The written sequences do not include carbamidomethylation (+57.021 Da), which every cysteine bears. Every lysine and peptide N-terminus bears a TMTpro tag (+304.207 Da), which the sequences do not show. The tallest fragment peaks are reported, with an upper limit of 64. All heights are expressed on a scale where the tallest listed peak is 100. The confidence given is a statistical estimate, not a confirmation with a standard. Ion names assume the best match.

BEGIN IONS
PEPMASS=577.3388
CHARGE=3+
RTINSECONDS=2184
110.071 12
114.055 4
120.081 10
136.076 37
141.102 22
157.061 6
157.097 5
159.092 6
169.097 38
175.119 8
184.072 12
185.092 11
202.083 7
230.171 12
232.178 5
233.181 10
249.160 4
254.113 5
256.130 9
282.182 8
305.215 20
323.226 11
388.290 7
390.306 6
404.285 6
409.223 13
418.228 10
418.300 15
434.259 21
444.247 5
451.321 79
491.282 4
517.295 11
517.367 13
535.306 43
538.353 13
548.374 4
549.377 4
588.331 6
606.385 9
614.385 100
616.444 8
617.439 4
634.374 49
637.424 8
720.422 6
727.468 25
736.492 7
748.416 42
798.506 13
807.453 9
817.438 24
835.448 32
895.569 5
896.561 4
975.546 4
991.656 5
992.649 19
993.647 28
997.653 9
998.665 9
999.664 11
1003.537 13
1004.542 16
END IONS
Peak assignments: 451.32 (y(1)+), 614.39 (y(2)+), 727.47 (y(3)+), 798.51 (y(4)+), 434.26 (b(1)+), 535.31 (b(2)+), 634.37 (b(3)+), 748.42 (b(4)+), 835.45 (b(5)+), 1003.54 (b(7)+), 517.30 (b(2)-H2O+), 817.44 (b(5)-H2O+), 606.39 (a(3)+), 720.42 (a(4)+), 807.45 (a(5)+), 975.55 (a(7)+), 141.10 (int. PA-CO), 157.10 (int. SP-CO), 169.10 (int. PA), 184.07 (int. NS-H2O), 185.09 (int. SP), 202.08 (int. NS), 256.13 (int. SPA), 282.18 (int. PAI), 136.08 (immonium Y), 305.22 (tag ion), 1004.54 (b(7)+ 13C)
Call: ETVNSPAIYK (confidence 99%)
Modified residues: only the fixed ones
Formula: C66[13C]14H130N14[15N]4O23
Calculated mass: 1728.9907 Da
Precursor error: +2.2 ppm
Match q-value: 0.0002
Residues the ladder does not order: none

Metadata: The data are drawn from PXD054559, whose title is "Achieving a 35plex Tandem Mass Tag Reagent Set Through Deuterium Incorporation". The material is from Homo sapiens. Experimental condition: material: cells. Digested with trypsin. The peptide ions were fragmented by HCD.